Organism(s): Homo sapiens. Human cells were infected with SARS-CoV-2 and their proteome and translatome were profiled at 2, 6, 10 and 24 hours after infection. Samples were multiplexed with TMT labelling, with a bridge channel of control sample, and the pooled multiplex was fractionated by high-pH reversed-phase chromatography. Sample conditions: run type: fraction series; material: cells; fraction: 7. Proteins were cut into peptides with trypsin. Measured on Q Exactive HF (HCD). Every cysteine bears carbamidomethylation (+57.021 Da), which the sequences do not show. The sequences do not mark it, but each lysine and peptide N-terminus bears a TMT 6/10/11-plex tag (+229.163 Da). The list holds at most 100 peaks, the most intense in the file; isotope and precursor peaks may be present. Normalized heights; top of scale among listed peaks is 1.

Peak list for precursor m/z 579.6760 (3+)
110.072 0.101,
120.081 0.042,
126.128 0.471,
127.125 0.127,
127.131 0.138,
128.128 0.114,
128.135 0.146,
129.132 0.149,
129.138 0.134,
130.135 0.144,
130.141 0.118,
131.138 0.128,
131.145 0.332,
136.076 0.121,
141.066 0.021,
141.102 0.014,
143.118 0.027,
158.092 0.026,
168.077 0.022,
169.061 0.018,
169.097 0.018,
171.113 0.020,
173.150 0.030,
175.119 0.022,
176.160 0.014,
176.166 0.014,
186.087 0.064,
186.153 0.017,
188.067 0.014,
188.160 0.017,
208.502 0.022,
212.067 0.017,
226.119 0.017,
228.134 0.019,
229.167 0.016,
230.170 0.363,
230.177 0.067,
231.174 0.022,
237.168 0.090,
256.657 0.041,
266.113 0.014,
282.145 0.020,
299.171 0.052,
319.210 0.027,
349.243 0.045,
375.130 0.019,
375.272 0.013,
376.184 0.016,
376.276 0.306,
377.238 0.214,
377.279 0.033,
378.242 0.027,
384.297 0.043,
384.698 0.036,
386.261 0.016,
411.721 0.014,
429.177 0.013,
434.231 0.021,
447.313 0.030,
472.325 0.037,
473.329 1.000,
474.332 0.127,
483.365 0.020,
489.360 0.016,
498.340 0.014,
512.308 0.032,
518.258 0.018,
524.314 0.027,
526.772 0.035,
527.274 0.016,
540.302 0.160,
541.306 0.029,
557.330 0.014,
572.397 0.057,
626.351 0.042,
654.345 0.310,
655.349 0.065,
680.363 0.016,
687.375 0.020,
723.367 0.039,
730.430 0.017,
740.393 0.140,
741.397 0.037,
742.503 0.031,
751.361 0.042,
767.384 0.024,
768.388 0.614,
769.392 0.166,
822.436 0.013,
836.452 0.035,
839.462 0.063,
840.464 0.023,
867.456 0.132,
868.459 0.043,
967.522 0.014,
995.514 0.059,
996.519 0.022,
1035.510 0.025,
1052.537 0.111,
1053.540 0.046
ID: FYNNVQGLVPK (confidence 0.99)
Calculated mass: 1736.0027 Da; Precursor mass error: +2.0 ppm; Matched intensity: 86%; Bonds covered: 10 of 10; From protein: Protein RRP5 homolog (PDCD11, Q14690); Position in protein: 561-571; Species: Homo sapiens; Observed mass: 1736.006 Da; Residues the ladder does not order: none
Ions assigned: 376.276 is y1 +K, 473.329 is y2 +P, 237.168 is y2++, 572.397 is y3 +V, 742.503 is y5 +GL, 377.238 is b1 +F, 540.302 is b2 +Y, 654.345 is b3 +N, 768.388 is b4 +N, 867.456 is b5 +V, 995.514 is b6 +Q, 1052.537 is b7 +G, 751.361 is b4-NH3, 1035.510 is b7-NH3, 349.243 is a1, 512.308 is a2, 626.351 is a3, 740.393 is a4, 839.462 is a5, 967.522 is a6, 143.118 is GL-CO internal, 158.092 is QG-CO internal, 171.113 is GL internal, 186.087 is QG internal, 228.134 is VQ internal, 299.171 is QGL internal, 120.081 is Imm-F, 136.076 is Imm-Y, 230.170 is tag ion, 126.128 is tag reporter, 127.125 is tag reporter, 127.131 is tag reporter, 128.128 is tag reporter, 128.135 is tag reporter, 129.132 is tag reporter, 129.138 is tag reporter, 130.135 is tag reporter, 130.141 is tag reporter, 131.138 is tag reporter, 131.145 is tag reporter, 231.174 is tag ion iso1, 377.279 is y1 iso1, 378.242 is b1 iso1, 474.332 is y2 iso1, 541.306 is b2 iso1, 655.349 is b3 iso1, 741.397 is a4 iso1, 769.392 is b4 iso1, 840.464 is a5 iso1, 868.459 is b5 iso1, 996.519 is b6 iso1, 1053.540 is b7 iso1